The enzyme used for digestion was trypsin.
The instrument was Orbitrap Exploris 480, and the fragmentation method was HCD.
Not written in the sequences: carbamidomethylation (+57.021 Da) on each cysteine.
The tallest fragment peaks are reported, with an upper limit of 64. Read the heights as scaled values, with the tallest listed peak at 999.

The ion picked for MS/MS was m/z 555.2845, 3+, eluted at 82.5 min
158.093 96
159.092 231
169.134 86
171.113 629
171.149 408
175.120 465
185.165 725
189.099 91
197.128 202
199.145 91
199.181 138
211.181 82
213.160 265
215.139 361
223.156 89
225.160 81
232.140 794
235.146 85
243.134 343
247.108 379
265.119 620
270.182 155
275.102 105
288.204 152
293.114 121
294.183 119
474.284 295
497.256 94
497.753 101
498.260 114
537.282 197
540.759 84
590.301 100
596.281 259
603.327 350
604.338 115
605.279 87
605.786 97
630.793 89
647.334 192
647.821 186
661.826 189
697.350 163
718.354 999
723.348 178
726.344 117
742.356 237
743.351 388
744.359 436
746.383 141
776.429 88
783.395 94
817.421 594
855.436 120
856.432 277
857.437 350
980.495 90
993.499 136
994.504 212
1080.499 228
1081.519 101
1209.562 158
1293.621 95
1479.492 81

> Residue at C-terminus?
K, that is, lysine.

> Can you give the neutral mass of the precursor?
1662.832 Da [(m/z − 1.00728) × 3].

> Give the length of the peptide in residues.
15 residues in total.

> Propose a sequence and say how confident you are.
VLELEGGDKGEWGFK, probability 99%

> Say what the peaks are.
159.09: Imm-W
185.17: a2
213.16: b2
294.18: y2
537.28: y4
540.76: y10²⁺
596.28: y11-H2O²⁺
605.28: y11²⁺
605.79: y11²⁺ 13C
661.83: y12²⁺
723.35: y6
726.34: y13²⁺
980.50: b10-H2O
1080.50: y10
1209.56: y11
Looks chimeric with: EYVDEWLR (2+, m/z 555.27): y1 175.12, y2 288.20, b2 293.11, y3 474.28, y4 603.33, y5 718.35, y6 817.42